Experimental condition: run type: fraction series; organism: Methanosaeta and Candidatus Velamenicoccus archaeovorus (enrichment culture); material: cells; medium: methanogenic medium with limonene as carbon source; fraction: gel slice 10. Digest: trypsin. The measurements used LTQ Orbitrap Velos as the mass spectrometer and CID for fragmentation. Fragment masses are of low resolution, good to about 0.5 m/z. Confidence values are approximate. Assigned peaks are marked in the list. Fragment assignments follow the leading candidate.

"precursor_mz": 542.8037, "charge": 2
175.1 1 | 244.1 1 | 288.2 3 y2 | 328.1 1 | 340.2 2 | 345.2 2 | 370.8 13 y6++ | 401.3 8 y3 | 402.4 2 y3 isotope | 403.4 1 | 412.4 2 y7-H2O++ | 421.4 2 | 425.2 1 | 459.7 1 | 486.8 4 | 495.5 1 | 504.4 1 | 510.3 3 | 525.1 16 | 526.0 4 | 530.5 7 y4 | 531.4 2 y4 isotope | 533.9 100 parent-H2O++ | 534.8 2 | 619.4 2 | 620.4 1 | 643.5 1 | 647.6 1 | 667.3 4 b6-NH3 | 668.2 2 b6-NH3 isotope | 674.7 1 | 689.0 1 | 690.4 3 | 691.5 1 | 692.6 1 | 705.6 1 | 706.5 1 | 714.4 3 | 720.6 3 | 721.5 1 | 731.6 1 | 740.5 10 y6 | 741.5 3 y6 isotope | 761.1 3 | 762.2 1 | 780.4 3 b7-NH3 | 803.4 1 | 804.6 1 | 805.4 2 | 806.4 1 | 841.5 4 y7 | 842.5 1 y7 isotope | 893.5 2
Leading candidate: QDTPLELIR, probability 0.99
Theoretical neutral mass: 1083.5924 Da
Mass error: +0.4 ppm
Intensity explained: 67%
Measured neutral mass: 1083.593 Da
Order not fixed by the main ion series: Q1-D2, P4-L5, I8-R9